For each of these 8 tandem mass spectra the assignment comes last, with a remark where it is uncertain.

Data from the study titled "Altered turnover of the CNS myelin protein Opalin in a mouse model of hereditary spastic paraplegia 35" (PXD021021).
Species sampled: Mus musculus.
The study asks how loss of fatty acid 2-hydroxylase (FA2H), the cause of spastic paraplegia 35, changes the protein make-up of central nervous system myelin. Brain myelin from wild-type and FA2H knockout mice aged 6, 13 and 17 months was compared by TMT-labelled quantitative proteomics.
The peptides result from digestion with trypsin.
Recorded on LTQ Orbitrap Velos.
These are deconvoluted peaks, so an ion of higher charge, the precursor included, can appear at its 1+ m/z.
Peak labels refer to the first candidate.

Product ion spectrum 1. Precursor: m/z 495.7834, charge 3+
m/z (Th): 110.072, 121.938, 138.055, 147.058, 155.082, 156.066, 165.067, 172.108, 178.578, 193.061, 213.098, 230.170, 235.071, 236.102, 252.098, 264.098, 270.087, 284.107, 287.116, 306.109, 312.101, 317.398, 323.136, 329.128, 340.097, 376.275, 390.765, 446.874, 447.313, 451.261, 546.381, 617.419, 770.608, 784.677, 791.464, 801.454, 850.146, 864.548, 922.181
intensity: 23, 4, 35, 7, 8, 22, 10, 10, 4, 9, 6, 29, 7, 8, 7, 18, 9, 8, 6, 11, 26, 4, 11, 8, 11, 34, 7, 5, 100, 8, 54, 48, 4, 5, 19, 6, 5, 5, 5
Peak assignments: no assignments
ID: no reliable match

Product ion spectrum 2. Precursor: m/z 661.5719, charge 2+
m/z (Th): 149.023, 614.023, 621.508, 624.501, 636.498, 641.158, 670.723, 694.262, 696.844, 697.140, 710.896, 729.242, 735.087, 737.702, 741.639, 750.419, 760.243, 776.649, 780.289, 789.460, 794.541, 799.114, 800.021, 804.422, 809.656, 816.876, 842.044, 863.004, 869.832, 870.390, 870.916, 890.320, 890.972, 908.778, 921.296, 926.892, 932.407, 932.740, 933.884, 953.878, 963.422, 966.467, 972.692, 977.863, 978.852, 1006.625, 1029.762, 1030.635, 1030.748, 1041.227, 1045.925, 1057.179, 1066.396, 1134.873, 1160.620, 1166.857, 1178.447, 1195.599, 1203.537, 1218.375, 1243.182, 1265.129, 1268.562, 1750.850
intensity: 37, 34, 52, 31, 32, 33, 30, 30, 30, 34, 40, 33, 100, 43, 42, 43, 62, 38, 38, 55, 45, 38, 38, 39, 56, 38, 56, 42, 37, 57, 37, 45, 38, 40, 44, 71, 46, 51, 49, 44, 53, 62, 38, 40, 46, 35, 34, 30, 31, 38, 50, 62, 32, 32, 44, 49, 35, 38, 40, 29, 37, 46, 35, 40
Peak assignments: no assignments
ID: unidentified

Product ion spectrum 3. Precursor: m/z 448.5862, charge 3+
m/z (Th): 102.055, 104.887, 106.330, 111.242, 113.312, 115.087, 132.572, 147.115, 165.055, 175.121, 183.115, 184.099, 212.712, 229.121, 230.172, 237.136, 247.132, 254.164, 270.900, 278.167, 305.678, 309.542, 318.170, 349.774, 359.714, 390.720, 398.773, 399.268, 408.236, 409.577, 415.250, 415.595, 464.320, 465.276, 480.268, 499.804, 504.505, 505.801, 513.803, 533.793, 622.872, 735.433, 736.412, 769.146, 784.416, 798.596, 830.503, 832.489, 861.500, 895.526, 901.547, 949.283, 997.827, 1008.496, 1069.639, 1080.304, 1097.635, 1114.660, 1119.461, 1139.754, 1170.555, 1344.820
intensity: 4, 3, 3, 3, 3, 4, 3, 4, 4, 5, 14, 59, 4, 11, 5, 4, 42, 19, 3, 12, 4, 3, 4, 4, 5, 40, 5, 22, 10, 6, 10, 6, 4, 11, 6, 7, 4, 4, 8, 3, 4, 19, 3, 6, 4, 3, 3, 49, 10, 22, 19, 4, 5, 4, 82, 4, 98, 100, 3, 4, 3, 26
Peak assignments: no assignments
ID: unidentified

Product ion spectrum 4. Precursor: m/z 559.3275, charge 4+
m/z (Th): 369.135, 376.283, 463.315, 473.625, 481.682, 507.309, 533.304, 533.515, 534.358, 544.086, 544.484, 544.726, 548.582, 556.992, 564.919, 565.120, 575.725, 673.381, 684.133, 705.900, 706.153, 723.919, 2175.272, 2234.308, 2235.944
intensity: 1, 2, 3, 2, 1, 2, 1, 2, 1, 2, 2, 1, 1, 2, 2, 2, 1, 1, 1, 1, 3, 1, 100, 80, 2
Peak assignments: no assignments
ID: no confident match

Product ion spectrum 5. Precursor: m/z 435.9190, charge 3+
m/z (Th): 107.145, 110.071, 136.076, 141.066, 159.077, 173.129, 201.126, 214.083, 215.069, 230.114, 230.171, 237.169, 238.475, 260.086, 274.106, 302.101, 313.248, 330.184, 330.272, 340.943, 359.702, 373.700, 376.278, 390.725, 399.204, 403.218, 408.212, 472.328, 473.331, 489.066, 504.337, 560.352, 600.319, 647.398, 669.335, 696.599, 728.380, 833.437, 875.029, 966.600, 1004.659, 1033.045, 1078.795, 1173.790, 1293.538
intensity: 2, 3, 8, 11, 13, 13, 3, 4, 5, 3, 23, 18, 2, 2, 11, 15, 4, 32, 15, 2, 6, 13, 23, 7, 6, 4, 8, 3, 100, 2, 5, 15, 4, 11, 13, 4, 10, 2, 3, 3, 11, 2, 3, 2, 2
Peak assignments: 230.17 = intact tag, 237.17 = y2++, 376.28 = y1, 473.33 = y2, 647.40 = y4, 728.38 = b5-H2O, 833.44 = b6
ID: [TMT6plex]-LNDSSSPK[TMT6plex] - 65%

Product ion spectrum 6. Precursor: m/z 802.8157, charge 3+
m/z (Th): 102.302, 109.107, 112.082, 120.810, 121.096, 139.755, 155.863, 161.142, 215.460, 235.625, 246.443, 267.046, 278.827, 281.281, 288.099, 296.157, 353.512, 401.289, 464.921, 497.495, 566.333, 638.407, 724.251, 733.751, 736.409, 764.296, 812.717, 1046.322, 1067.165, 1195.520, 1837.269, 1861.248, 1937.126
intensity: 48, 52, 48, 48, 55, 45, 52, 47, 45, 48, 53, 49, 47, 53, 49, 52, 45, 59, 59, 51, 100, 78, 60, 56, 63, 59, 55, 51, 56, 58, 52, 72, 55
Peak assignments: 566.33 = b6++, 638.41 = y9++
ID: [TMT6plex]-QGK[TMT6plex]TEEFVK[TMT6plex]LLEAAR - 60%

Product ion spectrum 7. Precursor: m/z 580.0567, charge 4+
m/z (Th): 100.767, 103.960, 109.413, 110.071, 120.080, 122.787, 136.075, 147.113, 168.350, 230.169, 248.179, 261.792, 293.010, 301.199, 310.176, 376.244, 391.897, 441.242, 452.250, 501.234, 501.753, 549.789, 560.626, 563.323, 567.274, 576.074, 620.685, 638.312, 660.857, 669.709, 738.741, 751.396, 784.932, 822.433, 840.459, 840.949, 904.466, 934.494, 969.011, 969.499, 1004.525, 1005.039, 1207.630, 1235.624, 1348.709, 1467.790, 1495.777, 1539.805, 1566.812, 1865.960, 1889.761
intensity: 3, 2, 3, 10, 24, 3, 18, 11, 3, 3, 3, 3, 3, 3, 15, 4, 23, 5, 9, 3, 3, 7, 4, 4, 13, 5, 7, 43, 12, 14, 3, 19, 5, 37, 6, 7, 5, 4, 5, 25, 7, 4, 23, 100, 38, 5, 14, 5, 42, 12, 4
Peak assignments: no assignments
ID: none found

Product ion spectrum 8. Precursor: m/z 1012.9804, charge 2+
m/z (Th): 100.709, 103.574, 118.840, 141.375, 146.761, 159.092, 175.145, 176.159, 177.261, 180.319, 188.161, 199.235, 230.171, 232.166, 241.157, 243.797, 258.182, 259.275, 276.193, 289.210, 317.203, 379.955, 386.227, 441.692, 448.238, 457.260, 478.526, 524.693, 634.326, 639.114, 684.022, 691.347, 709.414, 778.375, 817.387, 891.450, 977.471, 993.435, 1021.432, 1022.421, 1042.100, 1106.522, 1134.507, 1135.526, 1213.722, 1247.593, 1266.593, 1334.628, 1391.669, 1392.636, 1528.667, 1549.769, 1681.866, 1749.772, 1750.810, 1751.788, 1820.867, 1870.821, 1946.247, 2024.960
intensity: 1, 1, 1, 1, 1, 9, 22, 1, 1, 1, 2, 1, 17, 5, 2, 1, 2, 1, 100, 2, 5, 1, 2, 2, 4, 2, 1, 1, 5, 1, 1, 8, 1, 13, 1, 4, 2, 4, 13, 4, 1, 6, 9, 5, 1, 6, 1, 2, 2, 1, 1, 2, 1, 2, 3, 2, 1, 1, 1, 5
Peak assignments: no assignments
ID: no peptide assigned